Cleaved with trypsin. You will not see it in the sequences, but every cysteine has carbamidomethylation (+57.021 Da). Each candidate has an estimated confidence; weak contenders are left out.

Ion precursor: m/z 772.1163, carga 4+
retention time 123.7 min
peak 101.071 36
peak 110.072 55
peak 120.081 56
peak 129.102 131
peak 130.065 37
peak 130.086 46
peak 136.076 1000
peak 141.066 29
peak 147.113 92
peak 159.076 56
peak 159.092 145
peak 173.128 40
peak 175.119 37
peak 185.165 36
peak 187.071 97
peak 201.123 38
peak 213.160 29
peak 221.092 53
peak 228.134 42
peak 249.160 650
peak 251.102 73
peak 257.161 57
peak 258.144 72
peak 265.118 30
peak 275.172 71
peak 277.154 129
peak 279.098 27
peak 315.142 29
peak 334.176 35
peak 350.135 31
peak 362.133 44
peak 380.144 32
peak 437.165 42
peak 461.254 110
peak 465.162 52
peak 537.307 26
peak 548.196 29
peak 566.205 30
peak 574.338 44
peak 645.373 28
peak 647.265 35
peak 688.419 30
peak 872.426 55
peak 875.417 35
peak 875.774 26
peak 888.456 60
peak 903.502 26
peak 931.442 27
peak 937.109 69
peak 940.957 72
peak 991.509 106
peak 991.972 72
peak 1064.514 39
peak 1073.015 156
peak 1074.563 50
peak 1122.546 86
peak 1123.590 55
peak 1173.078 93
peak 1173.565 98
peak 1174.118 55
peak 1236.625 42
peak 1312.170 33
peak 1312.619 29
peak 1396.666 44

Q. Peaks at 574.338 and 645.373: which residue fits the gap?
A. The peaks are 71.035 apart, matching alanine (A) with residue mass 71.037.

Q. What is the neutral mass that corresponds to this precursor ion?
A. In daltons, 3084.436, from (m/z − 1.00728) × 4.

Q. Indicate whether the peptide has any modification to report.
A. No reportable modification.

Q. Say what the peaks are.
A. {"147.113": "y1", "275.172": "y2", "461.254": "y3", "574.338": "y4", "645.373": "y5", "888.456": "y7", "1236.625": "y10", "1396.666": "y11", "872.426": "y14++", "940.957": "y15++", "1073.015": "y17++", "1122.546": "y18++", "1173.078": "y19++", "937.109": "y23+++", "277.154": "b2", "334.176": "b3", "129.102": "y1-H2O", "130.086": "y1-NH3", "257.161": "y2-H2O", "258.144": "y2-NH3", "1064.514": "y17-NH3++", "249.160": "a2", "159.076": "internal GE-CO", "173.128": "internal TV-CO", "187.071": "internal GE", "201.123": "internal TV", "221.092": "internal YG", "251.102": "internal DY-CO", "265.118": "internal YT", "279.098": "internal DY", "350.135": "internal YGE", "362.133": "internal DYT-H2O", "380.144": "internal DYT", "465.162": "internal YGED", "101.071": "immonium Q", "110.072": "immonium H", "120.081": "immonium F", "136.076": "immonium Y", "159.092": "immonium W"}

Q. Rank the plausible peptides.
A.
- LYGEDYTVYTHSFLCYGKDQALWQK, almost certain

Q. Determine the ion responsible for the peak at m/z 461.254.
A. The ion y3 accounts for m/z 461.254: the last 3 residues (WQK), charge 1+.

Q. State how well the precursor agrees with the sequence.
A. The m/z calculates to 772.1155, so the error is +1.1 ppm.

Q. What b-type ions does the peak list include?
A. b2 and b3.